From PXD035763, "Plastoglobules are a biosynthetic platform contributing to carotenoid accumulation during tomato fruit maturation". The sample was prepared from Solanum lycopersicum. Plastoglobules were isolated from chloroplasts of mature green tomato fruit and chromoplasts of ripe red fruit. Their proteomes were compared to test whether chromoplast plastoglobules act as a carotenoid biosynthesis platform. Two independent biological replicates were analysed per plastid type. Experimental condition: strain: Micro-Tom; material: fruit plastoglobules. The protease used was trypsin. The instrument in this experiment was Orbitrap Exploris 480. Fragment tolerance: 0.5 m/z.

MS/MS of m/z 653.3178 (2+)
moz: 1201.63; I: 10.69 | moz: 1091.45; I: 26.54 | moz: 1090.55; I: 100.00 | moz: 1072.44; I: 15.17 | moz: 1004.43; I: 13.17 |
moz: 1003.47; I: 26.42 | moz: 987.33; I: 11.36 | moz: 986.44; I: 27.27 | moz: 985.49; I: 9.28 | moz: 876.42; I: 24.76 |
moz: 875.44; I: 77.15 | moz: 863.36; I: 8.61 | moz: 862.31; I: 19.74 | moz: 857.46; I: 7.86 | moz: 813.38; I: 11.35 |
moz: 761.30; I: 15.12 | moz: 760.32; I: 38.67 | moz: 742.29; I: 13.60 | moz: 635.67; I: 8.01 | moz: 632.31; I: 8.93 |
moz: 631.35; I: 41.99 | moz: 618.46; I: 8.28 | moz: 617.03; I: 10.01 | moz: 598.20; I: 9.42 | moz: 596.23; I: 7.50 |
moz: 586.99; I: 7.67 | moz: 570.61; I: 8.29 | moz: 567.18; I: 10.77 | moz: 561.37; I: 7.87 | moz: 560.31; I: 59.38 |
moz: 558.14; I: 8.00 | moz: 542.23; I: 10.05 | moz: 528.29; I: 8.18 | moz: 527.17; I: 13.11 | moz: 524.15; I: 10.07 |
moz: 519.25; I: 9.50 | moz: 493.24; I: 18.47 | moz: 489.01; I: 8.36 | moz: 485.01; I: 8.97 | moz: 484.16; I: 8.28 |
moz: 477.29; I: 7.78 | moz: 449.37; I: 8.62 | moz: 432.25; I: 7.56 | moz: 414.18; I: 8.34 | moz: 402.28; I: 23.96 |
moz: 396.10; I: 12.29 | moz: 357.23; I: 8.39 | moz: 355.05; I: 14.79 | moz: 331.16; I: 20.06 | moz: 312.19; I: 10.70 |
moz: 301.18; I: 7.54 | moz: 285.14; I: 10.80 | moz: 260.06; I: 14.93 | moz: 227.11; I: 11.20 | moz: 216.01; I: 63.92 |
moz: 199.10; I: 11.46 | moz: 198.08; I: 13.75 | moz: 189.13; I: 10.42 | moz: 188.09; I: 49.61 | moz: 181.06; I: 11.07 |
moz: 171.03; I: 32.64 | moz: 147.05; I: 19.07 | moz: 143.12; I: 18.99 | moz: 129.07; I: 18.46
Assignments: 147.05: y1 +K | 260.06: y2 +I | 331.16: y3 +A | 402.28: y4 +A | 560.31: y6 +GT | 631.35: y7 +A | 760.32: y8 +E | 875.44: y9 +D | 1003.47: y10 +Q | 1090.55: y11 +S | 596.23: y12^2+ +T | 216.01: b2 +NT | 129.07: y1-18 | 857.46: y9-18 | 985.49: y10-18 | 986.44: y10-17 | 198.08: b2-18 | 285.14: b3-18 | 414.18: b4-17 | 188.09: a2 | 561.37: y6 M+1 | 632.31: y7 M+1 | 761.30: y8 M+1 | 876.42: y9 M+1 | 987.33: y10-17 M+1 | 1004.43: y10 M+1 | 1091.45: y11 M+1
Ranking: {"NTSQDEAGTAAIK": 0.99}
PTMs: none; Precursor mass error: +0.2 ppm; Matched intensity: 64%; Stretches of unproven order: G8-T9